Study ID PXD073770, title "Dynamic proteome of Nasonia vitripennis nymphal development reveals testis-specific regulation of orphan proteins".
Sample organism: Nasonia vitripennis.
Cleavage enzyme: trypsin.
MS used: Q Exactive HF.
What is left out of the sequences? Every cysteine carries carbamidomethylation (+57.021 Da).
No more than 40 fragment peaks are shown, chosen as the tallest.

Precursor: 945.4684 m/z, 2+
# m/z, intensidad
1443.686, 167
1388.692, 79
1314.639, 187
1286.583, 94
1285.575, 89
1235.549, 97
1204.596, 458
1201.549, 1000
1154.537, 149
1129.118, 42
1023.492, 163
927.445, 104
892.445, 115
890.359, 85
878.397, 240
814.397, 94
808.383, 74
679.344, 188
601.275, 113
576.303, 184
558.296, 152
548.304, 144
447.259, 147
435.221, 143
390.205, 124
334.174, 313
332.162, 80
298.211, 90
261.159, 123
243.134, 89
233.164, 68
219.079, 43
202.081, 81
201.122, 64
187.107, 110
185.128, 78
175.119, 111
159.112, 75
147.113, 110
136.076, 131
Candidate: SVFLEIPLTHETECSK
P(correct): 0.90
Calculated monoisotopic mass: 1888.9241 Da | Share of listed intensity explained: 56% | Bonds covered: 7 of 15 | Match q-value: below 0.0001 | Residues whose order the peaks leave open: S1-V2, P7-T9, H10-S15
Fragment assignments:
- 147.113: y1
- 159.112: a2
- 187.107: b2
- 233.164: int. FL-28
- 243.134: int. LE
- 261.159: int. FL
- 334.174: b3
- 390.205: int. FLE
- 447.259: b4
- 548.304: a5
- 558.296: b5-18
- 576.303: b5
- 601.275: y10^2
- 679.344: int. PLTHET
- 890.359: y7
- 1201.549: y10
- 1314.639: y11
- 1443.686: y12